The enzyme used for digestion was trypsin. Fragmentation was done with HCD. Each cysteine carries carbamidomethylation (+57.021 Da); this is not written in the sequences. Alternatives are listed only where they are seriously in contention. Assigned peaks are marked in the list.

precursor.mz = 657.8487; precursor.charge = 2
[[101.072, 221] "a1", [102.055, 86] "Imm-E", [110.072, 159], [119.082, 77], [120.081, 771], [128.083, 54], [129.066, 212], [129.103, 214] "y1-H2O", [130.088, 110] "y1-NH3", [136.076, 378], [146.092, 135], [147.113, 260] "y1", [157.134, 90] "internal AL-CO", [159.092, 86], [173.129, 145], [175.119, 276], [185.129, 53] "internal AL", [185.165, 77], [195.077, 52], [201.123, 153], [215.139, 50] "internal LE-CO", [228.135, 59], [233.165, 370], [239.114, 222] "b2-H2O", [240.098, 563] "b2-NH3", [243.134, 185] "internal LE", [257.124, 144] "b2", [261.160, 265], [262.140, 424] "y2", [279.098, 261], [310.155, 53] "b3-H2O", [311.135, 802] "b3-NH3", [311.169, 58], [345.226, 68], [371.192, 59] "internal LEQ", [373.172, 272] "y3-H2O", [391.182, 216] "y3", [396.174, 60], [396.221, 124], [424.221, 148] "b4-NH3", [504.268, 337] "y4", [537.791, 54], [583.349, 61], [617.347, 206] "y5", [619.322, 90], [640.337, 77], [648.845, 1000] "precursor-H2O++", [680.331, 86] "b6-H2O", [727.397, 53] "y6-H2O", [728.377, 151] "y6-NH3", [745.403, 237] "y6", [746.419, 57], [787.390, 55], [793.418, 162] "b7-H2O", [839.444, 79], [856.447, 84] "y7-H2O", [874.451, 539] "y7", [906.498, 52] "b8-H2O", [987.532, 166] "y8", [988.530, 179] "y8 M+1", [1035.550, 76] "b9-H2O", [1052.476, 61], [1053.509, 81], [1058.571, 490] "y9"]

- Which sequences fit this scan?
  QQALEQLLEDK (very strong)

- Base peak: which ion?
  The peak at m/z 648.845 belongs to precursor-H2O++, i.e. the whole peptide after loss of water.

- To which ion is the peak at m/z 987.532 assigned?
  That's y8 at m/z 987.532, in other words the last 8 residues (LEQLLEDK), charge 1+.

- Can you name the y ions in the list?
  y1, y2, y3, y4, y5, y6, y7, y8 and y9.

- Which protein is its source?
  E3 ubiquitin-protein ligase RNF31 (RNF31, Q96EP0), residues 171 to 181.